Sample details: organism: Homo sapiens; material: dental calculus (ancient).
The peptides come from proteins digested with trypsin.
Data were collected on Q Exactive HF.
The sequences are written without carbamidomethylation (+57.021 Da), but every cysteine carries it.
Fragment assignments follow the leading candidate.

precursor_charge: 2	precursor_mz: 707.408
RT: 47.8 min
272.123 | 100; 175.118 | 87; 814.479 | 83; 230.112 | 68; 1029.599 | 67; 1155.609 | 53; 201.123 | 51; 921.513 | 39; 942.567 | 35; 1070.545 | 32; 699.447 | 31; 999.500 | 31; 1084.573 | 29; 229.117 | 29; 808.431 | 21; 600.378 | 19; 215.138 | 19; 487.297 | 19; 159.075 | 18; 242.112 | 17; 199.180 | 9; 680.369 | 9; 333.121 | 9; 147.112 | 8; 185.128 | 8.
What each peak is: {"175.12": "y1+", "185.13": "internal LA", "201.12": "internal LS", "229.12": "internal DL", "272.12": "b3+", "487.30": "y4+", "600.38": "y5+", "699.45": "y6+", "814.48": "y7+", "942.57": "y8+", "1029.60": "y9+"}
Rank 1: GVDLSKDVLALQR - 0.99
Modifications: none | Monoisotopic mass: 1412.7987 Da | Cleavages seen: 8 of 12 | Neutral mass: 1412.801 Da | Residues the ladder does not order: G1-D3, A10-Q12